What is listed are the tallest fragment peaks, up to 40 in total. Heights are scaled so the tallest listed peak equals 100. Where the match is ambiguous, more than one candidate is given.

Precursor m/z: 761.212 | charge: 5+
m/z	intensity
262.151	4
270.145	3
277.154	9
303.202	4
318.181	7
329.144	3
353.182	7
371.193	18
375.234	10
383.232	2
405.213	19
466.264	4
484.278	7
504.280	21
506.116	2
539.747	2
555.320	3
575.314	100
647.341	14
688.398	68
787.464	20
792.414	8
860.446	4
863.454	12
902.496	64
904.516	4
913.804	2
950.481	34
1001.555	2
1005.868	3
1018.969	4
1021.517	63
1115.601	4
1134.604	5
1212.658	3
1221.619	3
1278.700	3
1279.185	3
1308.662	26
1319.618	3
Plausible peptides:
1) YIQLEPHGEIAVVKINRPEALNAMNVDVIAELSR, very likely, 90%
Modifications: none; Formula: C168H277N47O51S; Theoretical neutral mass: 3801.0247 Da; Matched intensity: 67%; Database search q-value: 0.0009; Source protein: 3-hydroxybutyryl-CoA dehydratase (NVIE_008340, A0A060HPB6); Order not fixed by the main ion series: Y1-I2, L4-E5, P6-A23, S33-R34
Peak identities: {"575.314": "y5+", "688.398": "y6+", "902.496": "y8+", "504.280": "y4+", "787.464": "y7+", "405.213": "b3+", "371.193": "int QLE", "647.341": "b5+", "863.454": "b7-H2O+", "375.234": "y3+", "277.154": "b2+", "484.278": "int IQLE", "353.182": "int QLE-H2O", "1115.601": "y10+", "262.151": "y2+", "1005.868": "b27+++", "1278.700": "b23++", "329.144": "int NVD", "1001.555": "y9+"}

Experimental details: Biological source: Nitrososphaera viennensis EN76. Conditions of this sample: strain: EN76; material: cells; treatment: copper limitation (TETA chelator); time: 13 days; extract: TRIzol protein extract. Proteins were subjected to digestion with trypsin. Source instrument: Q Exactive Plus. Fragment peaks have been charge-reduced to 1+ wherever their charge could be determined.